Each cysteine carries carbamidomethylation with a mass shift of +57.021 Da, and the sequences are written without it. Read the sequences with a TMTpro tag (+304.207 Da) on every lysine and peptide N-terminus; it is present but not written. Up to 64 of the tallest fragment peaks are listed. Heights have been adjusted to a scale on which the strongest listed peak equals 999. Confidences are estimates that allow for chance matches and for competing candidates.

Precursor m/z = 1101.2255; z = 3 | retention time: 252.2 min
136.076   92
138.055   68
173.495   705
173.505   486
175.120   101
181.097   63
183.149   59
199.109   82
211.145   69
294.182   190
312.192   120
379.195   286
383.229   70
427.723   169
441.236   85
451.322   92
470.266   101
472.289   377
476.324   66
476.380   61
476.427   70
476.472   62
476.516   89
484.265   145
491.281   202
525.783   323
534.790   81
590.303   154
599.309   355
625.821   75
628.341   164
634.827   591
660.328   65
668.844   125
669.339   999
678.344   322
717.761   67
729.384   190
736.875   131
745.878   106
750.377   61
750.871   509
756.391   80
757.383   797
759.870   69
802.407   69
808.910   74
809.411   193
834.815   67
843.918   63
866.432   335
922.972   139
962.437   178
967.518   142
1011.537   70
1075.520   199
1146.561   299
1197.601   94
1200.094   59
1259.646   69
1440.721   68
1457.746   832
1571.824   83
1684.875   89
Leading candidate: ADHQ[Deamidated]PLTEASYVNLPTIALCNTDSPLR
Posterior probability: 99%
Other candidates: none in contention
Modifications: deamidation on Q4; Elemental formula: C137[13C]7H230N36[15N]2O48S; Matched intensity: 77%; Bond coverage: 20 of 26; Protein: Small ribosomal subunit protein uS2 (Rpsa, P14206); Position in protein: 129-155; Organism: Mus musculus; Precursor neutral mass: 3300.655 Da; Residues the ladder does not order: A1-D2, P15-T16, N21-D23, S24-L26
Assigned peaks: 136.076: immonium Y, 175.120: y1, 181.097: internal PT-H2O, 183.149: internal PL-CO, 199.109: internal PT, 211.145: internal PL, 294.182: internal PLT-H2O, 312.192: internal PLT, 379.195: b4++, 383.229: internal PTIA, 427.723: b5++, 441.236: internal Q[Deamidated]PLT, 472.289: y4, 484.265: b6++, 491.281: b2, 525.783: b7-H2O++, 534.790: b7++, 590.303: b8-H2O++, 599.309: b8++, 625.821: b9-H2O++, 628.341: b3, 634.827: b9++, 669.339: b10-H2O++, 678.344: b10++, 729.384: a4, 750.871: b11-H2O++, 757.383: b4, 759.870: b11++, 802.407: y7, 809.411: b12++, 866.432: b13++, 922.972: b14++, 962.437: y8, 967.518: b6, 1075.520: y9, 1146.561: y10, 1197.601: b8, 1259.646: y11, 1440.721: y13-NH3, 1457.746: y13, 1684.875: y15

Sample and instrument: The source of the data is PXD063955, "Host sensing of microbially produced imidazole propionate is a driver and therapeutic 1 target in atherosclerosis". The sample is from Mus musculus. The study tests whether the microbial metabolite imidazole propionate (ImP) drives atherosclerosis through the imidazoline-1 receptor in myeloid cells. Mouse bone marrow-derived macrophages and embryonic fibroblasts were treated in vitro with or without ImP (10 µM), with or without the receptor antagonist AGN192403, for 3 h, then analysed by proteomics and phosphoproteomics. Enzyme used for proteolysis: trypsin. Fragmentation was carried out by HCD, with Orbitrap Fusion as the instrument.